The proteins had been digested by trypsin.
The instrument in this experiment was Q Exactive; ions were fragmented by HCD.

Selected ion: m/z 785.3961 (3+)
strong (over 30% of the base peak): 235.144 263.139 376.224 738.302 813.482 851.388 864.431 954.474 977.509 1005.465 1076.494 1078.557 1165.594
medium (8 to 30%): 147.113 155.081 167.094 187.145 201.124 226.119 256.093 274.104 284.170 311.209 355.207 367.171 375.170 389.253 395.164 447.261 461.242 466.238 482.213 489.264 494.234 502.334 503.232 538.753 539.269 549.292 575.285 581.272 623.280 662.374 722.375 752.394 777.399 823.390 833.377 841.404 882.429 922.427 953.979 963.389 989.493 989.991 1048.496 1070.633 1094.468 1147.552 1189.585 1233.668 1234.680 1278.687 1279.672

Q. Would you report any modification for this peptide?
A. Yes, as follows: carbamidomethylation on H19.

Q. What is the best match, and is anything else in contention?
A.
1) AADHVEDLPGALSTLSDLH[+57.0215]AHK (probable, 90%)

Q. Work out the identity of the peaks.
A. 147.11 y1, 284.17 y2, 355.21 y3, 549.29 y4, 662.37 y5, 777.40 y6, 864.43 y7, 977.51 y8, 489.26 y8++, 1078.56 y9, 1165.59 y10, 1278.69 y11, 752.39 y14++, 395.16 b4, 494.23 b5, 623.28 b6, 738.30 b7, 851.39 b8, 1005.47 b10, 503.23 b10++, 1076.49 b11, 538.75 b11++, 1189.59 b12, 833.38 b8-H2O, 367.17 a4, 466.24 a5, 823.39 a8, 155.08 PG internal, 201.12 LS internal, 226.12 PGA internal

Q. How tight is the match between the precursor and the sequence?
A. Since the calculated m/z is 785.3960, the error works out to +0.1 ppm.

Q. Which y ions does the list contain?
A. y1, y2, y3, y4, y5, y6, y7, y8, y9, y10, y11 and y14.

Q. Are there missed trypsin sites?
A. None present.